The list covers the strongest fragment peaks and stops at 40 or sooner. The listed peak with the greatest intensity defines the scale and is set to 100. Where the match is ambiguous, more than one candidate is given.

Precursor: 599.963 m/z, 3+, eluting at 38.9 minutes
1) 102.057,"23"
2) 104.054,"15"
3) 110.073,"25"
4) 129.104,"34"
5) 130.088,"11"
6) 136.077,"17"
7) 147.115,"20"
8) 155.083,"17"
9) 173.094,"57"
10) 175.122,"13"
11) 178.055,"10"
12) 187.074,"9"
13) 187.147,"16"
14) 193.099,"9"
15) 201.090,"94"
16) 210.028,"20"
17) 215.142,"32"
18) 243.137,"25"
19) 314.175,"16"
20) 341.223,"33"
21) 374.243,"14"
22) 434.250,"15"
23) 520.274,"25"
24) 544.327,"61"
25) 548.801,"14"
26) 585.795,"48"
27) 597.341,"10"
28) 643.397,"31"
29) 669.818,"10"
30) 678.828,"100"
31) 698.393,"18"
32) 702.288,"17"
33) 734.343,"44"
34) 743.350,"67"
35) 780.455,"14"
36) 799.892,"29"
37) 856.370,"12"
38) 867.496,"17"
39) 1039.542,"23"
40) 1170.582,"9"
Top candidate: GYTHQDPGMLTHLAEK
Probability correct: 90%
Formula: C78H120N22O25S
Calculated mass: 1796.8516 Da
Explained intensity: 21%
Cleavages seen: 5 of 15
Neutral mass: 1796.867 Da
Residues the ladder does not order: G1-D6, P7-G8, M9-L10, H12-E15
Ions assigned:
ion	m/z
imm E	102.057
imm M	104.054
imm H	110.073
y1-H2O	129.104
y1-NH3	130.088
imm Y	136.077
y1	147.115
a2	193.099
y10++	548.801
y5	597.341
y6	698.393
b6	702.288
b8	856.370

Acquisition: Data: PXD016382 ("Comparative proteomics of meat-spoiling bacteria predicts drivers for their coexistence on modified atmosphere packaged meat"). Recorded for this sample: material: bacterial cells; medium: meat simulation medium; time: exponential growth phase. Peptides were generated by digestion with trypsin. Measured on Q Exactive HF-X (HCD).